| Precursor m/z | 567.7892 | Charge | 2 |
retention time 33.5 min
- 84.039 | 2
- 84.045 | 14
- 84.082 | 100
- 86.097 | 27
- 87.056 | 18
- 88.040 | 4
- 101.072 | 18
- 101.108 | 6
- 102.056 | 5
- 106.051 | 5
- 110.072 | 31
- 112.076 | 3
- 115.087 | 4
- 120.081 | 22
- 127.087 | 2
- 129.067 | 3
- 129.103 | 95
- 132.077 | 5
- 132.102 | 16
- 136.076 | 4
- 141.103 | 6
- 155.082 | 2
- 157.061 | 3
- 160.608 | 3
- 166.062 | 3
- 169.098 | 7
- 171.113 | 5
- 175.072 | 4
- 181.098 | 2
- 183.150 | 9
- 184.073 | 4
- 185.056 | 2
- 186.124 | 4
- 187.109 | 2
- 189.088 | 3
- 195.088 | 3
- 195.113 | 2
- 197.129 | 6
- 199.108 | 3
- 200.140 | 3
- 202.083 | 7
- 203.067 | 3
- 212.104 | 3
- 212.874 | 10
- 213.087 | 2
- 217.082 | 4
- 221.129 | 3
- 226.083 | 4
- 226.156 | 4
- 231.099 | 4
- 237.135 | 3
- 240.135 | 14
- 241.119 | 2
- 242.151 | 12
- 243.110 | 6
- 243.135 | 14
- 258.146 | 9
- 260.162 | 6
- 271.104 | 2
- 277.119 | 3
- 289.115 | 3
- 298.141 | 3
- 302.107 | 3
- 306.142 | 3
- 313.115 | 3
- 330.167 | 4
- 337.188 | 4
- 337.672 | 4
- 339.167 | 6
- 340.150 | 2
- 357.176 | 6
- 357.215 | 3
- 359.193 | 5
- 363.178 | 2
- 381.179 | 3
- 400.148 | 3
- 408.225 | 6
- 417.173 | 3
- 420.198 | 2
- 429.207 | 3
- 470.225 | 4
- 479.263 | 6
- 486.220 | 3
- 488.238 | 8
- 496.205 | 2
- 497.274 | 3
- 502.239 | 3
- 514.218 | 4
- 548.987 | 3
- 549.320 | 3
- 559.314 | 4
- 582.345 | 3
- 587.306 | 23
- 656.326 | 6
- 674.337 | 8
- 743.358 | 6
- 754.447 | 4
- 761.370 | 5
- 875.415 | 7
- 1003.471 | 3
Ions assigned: immonium E-H2O (84.045) | immonium K-NH3 (84.082) | immonium L/I (86.097) | immonium N (87.056) | immonium Q (101.072) | a_1 (101.108) | immonium E (102.056) | y_1 (132.102) | b_2-H2O (240.135) | b_2-NH3 (241.119) | y_2-H2O (242.151) | y_2-NH3 (243.135) | b_2 (258.146) | y_2 (260.162) | internal SSN-H2O (271.104) | internal SSN (289.115) | internal TEV (330.167) | b_6^2 (337.672) | y_3-NH3 (357.176) | b_3 (359.193) | internal SSNQ (417.173) | b_8-H2O^2 (429.207) | b_4-H2O (470.225) | b_4 (488.238) | b_9^2 (502.239) | a_5 (559.314) | b_5 (587.306) | b_6-H2O (656.326) | b_6 (674.337) | b_7-H2O (743.358) | b_7 (761.370) | b_8 (875.415) | b_9 (1003.471)
Leading candidate: KETEVSSNQL
Match confidence: secure, 99%
Next best: none found
Modified residues: none
Share of listed intensity explained: 49%
Backbone bonds with an ion: 8 of 9
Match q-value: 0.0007
Source protein: Receptor-type tyrosine-protein phosphatase gamma (PTPRG, P23470)
Residues: 1123-1132
Organism: Homo sapiens

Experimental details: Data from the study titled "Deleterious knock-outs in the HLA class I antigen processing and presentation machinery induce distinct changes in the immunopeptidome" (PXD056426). The biological source of the sample is Homo sapiens. The sample: strain: HAP1; material: cultured cells; extract: HLA class I immunopeptides (W6/32 immunoprecipitation). No enzymatic digestion preceded the measurement of these peptides. The spectra come from Q Exactive HF, and fragmentation was by HCD.